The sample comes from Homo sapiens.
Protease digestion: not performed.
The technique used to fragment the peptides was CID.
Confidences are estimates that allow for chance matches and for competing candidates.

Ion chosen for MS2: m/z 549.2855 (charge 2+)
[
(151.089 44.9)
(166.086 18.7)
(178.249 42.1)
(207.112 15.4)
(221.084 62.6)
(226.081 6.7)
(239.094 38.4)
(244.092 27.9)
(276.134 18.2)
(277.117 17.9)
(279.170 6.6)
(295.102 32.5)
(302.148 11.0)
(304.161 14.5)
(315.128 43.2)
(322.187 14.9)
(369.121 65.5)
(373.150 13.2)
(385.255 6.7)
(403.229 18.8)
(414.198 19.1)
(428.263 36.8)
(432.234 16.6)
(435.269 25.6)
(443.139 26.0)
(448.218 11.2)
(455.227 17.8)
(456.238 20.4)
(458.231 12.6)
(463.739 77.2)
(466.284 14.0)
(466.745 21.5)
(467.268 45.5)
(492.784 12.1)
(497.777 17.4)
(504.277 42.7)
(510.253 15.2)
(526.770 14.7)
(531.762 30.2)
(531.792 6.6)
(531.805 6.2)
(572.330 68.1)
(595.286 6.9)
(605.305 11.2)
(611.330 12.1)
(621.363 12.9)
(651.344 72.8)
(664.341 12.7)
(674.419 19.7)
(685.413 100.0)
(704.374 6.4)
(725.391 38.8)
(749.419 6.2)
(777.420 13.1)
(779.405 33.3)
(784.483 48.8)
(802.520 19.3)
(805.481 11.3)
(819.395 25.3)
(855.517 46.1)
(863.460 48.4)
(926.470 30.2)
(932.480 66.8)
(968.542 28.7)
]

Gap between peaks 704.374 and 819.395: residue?
Gap 115.021: aspartate (D), residue mass 115.027.

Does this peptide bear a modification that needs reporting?
The answer is no.

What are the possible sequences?
AYNQKVDLF - 99%

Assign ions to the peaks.
932.480  b8
863.460  y7
819.395  b7
466.745  b8(2+)
166.086  y1
432.234  y7(2+)
207.112  a2
621.363  y5
458.231  b8-17(2+)
605.305  b5
279.170  y2
704.374  b6
749.419  y6
Further peaks fit a co-eluting peptide: KYGIVLKEF [z=2] - b6 674.419, b7 802.520, y7 805.481, y8 968.542